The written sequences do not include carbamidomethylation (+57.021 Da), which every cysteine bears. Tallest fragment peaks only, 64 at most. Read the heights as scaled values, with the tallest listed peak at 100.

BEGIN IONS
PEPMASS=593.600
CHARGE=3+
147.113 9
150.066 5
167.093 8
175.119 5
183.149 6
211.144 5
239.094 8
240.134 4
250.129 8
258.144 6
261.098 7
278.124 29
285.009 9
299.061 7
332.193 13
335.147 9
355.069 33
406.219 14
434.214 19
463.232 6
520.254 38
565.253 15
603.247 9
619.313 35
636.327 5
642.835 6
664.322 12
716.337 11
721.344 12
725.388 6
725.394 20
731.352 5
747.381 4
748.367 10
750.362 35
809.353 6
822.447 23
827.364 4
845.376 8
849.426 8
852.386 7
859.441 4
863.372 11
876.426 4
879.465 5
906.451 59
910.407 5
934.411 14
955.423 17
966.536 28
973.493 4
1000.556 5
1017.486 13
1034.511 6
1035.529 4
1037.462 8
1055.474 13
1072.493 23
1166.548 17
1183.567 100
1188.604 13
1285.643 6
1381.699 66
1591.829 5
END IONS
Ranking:
  THYSNIEAN(deam)ESEEVR (40%)
Observed mass: 1777.778 Da
Annotation: 934.41 is y8; 863.37 is y7; 716.34 is b6; 603.25 is b5; 845.38 is b7; 175.12 is y1; 827.36 is b7-18

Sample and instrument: Source species: Homo sapiens. Cleaved with trypsin. The instrument was Q Exactive.